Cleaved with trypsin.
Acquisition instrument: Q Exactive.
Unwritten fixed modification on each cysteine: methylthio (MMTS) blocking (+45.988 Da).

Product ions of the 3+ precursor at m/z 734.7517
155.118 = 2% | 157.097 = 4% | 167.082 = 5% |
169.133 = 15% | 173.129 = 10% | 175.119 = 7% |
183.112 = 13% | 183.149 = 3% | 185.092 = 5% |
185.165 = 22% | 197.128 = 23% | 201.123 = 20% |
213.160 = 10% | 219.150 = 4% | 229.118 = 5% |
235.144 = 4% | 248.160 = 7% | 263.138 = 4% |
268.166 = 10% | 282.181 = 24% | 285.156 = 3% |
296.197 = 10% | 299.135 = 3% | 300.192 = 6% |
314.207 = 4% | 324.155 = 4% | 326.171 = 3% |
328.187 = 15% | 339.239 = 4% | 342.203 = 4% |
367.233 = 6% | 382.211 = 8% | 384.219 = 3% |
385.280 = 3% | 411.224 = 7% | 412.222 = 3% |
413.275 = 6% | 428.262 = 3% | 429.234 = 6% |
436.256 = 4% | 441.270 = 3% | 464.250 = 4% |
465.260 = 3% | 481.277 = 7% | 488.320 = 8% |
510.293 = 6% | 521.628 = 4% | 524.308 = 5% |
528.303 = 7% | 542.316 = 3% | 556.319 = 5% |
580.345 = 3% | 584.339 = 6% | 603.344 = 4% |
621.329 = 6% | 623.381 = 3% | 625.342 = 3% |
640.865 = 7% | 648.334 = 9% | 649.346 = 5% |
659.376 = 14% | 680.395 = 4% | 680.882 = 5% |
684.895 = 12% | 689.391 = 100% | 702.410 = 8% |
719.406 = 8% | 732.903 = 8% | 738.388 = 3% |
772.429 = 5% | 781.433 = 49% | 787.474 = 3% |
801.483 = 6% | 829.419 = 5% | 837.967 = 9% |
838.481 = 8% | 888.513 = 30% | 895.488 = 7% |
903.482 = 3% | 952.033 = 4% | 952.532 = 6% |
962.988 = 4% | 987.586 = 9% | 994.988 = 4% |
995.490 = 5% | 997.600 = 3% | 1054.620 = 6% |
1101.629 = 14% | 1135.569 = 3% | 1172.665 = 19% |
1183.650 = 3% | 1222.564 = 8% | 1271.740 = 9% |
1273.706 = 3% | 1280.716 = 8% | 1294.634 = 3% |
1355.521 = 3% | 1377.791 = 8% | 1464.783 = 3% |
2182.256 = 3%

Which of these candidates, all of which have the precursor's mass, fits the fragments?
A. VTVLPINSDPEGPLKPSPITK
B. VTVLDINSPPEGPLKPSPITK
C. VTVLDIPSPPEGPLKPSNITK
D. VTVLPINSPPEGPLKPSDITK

VTVLDIPSPPEGPLKPSNITK, candidate C.

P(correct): 99%
Matched peaks:
y2 248.16
y6 659.38
y7 787.47
y9 997.60
y10 1054.62
y11 1183.65
y12 1280.72
y12 2+ 640.87
y13 1377.79
y13 2+ 689.39
y14 1464.78
y14 2+ 732.90
y15 2+ 781.43
y16 2+ 837.97
y17 2+ 895.49
y18 2+ 952.03
b2 201.12
b3 300.19
b4 413.28
b5 528.30
b15 2+ 772.43
y13-H2O 2+ 680.40
y13-NH3 2+ 680.88
b2-H2O 183.11
b3-H2O 282.18
b5-H2O 510.29
b6-H2O 623.38
a2 173.13
a4 385.28
int PS-CO 157.10
int PS-H2O 167.08
int PS 185.09
int VL-CO 185.17
int VL 213.16
int LD 229.12
int GPL 268.17
int PSN 299.14
int TVL 314.21
int PPE 324.16
int DIP 326.17
int VLD 328.19
int PLK 339.24
int LDI 342.20
int PSNI 412.22
int TVLD 429.23
int VLDI 441.27
y18 2+ isotope 952.53
Looks chimeric with: VPVANVSVVDLTVR/2 at m/z 734.43, with y1 175.12, b2 197.13, b3 296.20, b4 367.23, b5 481.28, y4 488.32, b6 580.35, y5 603.34, y6 702.41, y7 801.48, y8 888.51, y9 987.59, y10 1101.63, y11 1172.67, y12 1271.74